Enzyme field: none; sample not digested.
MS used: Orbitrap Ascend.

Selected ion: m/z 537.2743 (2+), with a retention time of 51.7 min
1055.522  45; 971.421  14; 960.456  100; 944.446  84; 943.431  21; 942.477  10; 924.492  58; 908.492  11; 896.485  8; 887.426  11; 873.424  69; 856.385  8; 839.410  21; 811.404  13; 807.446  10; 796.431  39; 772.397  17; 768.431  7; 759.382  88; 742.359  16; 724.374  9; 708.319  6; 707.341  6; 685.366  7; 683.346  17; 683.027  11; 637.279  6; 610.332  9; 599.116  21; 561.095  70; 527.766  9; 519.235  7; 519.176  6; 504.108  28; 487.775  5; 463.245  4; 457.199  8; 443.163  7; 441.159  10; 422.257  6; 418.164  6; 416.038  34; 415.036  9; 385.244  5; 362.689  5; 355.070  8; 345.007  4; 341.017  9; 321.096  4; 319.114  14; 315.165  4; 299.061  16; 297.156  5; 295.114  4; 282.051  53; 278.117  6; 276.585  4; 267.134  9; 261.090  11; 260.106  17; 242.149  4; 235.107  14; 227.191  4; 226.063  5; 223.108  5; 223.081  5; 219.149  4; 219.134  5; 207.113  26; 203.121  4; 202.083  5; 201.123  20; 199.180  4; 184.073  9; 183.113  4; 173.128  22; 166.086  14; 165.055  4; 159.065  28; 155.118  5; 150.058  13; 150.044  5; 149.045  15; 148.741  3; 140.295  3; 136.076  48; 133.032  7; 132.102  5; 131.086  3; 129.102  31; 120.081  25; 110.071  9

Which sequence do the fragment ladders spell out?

The precursor ion (m/z 537.2743, charge 2+) has a neutral mass of 1072.534 Da.

The y series goes from the C-terminus, and its starting value is water plus a proton (19.018):
y1 150.058: +131.040 = M
y2 278.117: +128.059 = Q
y ion 759.382: +481.265 = a gap (residues unknown)
y ion 873.424: +114.042 = N
y ion 960.456: +87.032 = S
Going from the last y ion to the whole peptide (MH+): 113.09 = L/I

Series: b; read from: N-terminus; start: a proton (1.007):
b2 201.123: +200.116 = a gap that fits L/I + S, or T + V (order open)
b3 315.165: +114.042 = N
b ion 683.346: +368.181 = a gap (residues unknown)
b ion 796.431: +113.085 = L/I
b ion 924.492: +128.061 = Q
Going from the last b ion to the whole peptide (MH+ minus water): 131.04 = M

These singly charged ions give only part of the sequence: LSN<gap 368.181>LQM. Read L as L or I.

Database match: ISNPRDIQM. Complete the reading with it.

368.181 Da is PRD, whose residues add up to 368.181.
Peptide mass: 1072.534 Da (calculated).

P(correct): 0.99
Fragment ions: y1 at 150.058, a2 at 173.128, b2-18 at 183.113, b2 at 201.123, y2-18 at 260.106, y2-17 at 261.090, y2 at 278.117, b3-18 at 297.156, b3 at 315.165, int. PRDIQ at 610.332, b6 at 683.346, y6-17 at 742.359, y6 at 759.382, a7 at 768.431, b7 at 796.431, y7 at 873.424, b8 at 924.492, y8-17 at 943.431, y8 at 960.456